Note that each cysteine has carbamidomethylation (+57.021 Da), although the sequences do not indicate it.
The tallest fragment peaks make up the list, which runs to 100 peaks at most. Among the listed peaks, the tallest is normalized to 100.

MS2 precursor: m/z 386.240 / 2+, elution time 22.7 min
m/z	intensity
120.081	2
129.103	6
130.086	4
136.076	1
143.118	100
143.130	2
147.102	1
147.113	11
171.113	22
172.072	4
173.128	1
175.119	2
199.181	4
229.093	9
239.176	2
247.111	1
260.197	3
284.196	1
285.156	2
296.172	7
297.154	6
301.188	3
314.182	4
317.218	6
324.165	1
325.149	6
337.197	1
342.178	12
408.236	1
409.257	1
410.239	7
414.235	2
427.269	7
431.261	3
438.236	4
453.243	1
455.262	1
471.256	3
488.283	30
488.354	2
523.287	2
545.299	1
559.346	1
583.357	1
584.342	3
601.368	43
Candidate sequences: {"GLLGNGIK": "firm"}
Modifications: none; Formula: C34H62N10O10; Monoisotopic mass: 770.4650 Da; Explained intensity: 82%; Backbone bonds with an ion: 6 of 7; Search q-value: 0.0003; Source protein: phospholipid-hydroperoxide glutathione peroxidase (gpx4a, A0A1S3MM00); Position in protein: 158-165; Taxon: Salmo salar
Peak identities: 129.103: y1-H2O, 130.086: y1-NH3, 143.118: a2, 147.113: y1, 171.113: b2, 172.072: internal-GN, 229.093: internal-GNG, 260.197: y2, 284.196: b3, 285.156: internal-LGN, 301.188: y6++, 317.218: y3, 342.178: internal-LGNG, 414.235: y4-NH3, 427.269: a5, 431.261: y4, 438.236: b5-NH3, 455.262: b5, 471.256: y5-NH3, 488.283: y5, 584.342: y6-NH3, 601.368: y6

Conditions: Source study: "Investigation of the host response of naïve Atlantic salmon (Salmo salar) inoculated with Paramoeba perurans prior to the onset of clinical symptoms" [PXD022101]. Sample from Salmo salar. Sample conditions: material: blood serum. The peptides come from proteins digested with trypsin. Measured on Q Exactive (HCD).